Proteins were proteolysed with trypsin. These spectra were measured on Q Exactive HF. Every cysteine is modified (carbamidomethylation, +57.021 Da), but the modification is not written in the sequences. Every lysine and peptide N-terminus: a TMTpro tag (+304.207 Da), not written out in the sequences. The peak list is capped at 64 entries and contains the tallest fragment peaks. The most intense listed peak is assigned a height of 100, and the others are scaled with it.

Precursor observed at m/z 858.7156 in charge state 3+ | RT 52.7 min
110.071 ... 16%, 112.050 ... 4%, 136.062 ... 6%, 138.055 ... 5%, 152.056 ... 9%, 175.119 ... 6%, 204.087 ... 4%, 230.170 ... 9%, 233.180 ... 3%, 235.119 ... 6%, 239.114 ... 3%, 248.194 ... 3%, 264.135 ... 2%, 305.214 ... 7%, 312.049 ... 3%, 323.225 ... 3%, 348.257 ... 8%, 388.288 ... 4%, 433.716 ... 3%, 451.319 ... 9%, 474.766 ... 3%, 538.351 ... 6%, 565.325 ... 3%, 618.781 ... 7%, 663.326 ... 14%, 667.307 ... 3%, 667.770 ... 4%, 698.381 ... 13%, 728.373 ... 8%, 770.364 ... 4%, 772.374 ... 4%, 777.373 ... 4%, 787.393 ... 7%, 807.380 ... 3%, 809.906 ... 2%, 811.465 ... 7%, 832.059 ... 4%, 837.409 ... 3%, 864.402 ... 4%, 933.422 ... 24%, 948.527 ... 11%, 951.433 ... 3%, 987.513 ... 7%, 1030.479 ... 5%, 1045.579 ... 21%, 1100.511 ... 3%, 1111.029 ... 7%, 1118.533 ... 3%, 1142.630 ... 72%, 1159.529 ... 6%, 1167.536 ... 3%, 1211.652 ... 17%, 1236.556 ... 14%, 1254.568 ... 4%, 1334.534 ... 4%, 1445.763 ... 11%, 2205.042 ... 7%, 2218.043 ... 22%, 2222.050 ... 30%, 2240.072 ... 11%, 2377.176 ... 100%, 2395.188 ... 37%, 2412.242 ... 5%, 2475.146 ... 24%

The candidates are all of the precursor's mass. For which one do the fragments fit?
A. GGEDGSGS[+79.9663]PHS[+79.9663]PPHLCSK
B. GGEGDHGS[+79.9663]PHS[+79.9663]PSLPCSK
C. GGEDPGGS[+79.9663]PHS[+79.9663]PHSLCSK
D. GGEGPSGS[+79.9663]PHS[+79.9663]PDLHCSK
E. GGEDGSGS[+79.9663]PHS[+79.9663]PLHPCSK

The answer is A. The b and y ions that match come to 12 for A, 3 for B, 5 for C, 5 for D and 9 for E.

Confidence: confident, 99%
Assigned peaks:
- 451.319: y1
- 538.351: y2
- 698.381: y3
- 811.465: y4
- 948.527: y5
- 474.766: y5(2+)
- 1045.579: y6
- 1142.630: y7
- 772.374: y10(2+)
- 663.326: b4
- 807.380: b6
- 864.402: b7
- 1211.652: y8-H3PO4
- 1445.763: y10-H3PO4
- 933.422: b8-H3PO4
- 1030.479: b9-H3PO4
- 1167.536: b10-H3PO4
- 1334.534: b11-H3PO4
- 667.770: b11-H3PO4(2+)
- 110.071: immonium H
- 305.214: intact tag